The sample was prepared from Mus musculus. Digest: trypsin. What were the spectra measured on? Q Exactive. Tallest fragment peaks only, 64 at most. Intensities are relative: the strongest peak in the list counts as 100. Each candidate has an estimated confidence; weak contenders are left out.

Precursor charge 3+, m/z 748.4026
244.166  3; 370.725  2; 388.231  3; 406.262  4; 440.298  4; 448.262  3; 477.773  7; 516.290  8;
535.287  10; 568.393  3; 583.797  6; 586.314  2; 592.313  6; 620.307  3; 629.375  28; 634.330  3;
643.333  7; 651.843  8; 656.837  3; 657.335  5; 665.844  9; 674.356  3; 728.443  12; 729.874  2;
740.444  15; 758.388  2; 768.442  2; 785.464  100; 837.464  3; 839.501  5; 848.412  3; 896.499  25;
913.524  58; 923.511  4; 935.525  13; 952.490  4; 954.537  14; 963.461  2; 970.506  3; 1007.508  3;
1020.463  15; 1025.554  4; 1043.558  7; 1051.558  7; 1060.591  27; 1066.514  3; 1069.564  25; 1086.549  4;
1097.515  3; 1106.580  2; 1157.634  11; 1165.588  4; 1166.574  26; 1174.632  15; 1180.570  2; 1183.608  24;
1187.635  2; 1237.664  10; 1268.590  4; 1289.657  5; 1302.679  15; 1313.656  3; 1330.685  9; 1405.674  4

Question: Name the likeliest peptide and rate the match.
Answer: LRVAKGDVN[Deamidated]DNFQGVLQNVR
Reliability: confident

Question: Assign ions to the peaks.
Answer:
ion	m/z
b7^2	370.73
y3	388.23
b4	440.30
b9^2	477.77
y4	516.29
b10^2	535.29
b5	568.39
b11-NH3^2	583.80
b11^2	592.31
y5	629.38
b12-H2O^2	656.84
b12-NH3^2	657.34
b12^2	665.84
y6	728.44
b13^2	729.87
b7	740.44
b14^2	758.39
y7-NH3	768.44
y7	785.46
y8-NH3	896.50
y8	913.52
b9	954.54
y9-NH3	1043.56
b10-H2O	1051.56
y9	1060.59
b10	1069.56
b11-H2O	1165.59
b11-NH3	1166.57
y10	1174.63
b11	1183.61
y11	1289.66
a12	1302.68
b12-NH3	1313.66
b12	1330.69

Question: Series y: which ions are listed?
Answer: y3, y4, y5, y6, y7, y8, y9, y10 and y11.

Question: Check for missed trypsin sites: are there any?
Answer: Yes: after R2 and K5 (2 in all).